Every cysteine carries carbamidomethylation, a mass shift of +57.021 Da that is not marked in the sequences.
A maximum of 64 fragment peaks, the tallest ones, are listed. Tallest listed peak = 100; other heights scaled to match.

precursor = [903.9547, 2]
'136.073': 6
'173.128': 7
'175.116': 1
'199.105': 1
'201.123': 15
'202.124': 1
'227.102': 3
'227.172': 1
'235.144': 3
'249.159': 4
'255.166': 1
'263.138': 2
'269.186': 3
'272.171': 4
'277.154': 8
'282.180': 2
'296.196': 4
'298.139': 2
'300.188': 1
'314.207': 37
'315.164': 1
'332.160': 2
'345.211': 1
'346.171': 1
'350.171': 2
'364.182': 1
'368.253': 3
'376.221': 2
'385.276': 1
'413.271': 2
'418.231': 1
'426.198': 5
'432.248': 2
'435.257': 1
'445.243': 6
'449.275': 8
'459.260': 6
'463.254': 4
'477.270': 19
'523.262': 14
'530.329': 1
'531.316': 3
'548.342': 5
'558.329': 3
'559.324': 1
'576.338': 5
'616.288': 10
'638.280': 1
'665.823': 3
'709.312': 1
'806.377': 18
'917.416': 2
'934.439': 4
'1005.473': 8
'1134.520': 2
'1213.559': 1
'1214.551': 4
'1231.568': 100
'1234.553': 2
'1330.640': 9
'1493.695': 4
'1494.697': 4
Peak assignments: y1 at 175.116 | y4 at 523.262 | y7 at 806.377 | y8 at 934.439 | y9 at 1005.473 | y10 at 1134.520 | y11 at 1231.568 | y11 2+ at 616.288 | y12 at 1330.640 | y12 2+ at 665.823 | y13 at 1493.695 | b2 at 201.123 | b3 at 314.207 | b4 at 477.270 | b5 at 576.338 | y8-NH3 at 917.416 | y11-H2O at 1213.559 | y11-NH3 at 1214.551 | b3-H2O at 296.196 | b4-H2O at 459.260 | b5-H2O at 558.329 | a2 at 173.128 | a4 at 449.275 | a5 at 548.342 | internal PE at 227.102 | internal YV-CO at 235.144 | internal LY-CO at 249.159 | internal YV at 263.138 | internal LY at 277.154 | internal PEA at 298.139 | internal LYV at 376.221 | internal PEAQ at 426.198 | Imm-Y at 136.073 | y13 isotope at 1494.697
Plausible peptides:
1. SLLYVPEAQPADSFNR (99%)
Chemical formula: C81H123N21O26; Theoretical neutral mass: 1805.8948 Da; Explained intensity: 86%; Bonds covered: 10 of 15; Source protein: Heat shock protein 83 (NEZAVI_LOCUS5334, A0A9P0H114); Location: 378-393; Neutral mass: 1805.895 Da; Order taken from the database: S1-L2, P10-D12, S13-N15

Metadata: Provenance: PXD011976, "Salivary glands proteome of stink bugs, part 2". The material is from Nezara viridula. Salivary gland proteomes of two phytophagous stink bugs, the invasive brown marmorated stink bug and the native southern green stink bug, were characterised by LC-MS/MS to compare salivary protein functions relevant to plant-insect interactions. This part of the dataset holds the southern green stink bug sample. Recorded for this sample: material: salivary glands; sex and stage: mature female; extract: soluble protein extract, trypsin digest. The peptides result from digestion with trypsin. The peptides were measured on Q Exactive Plus.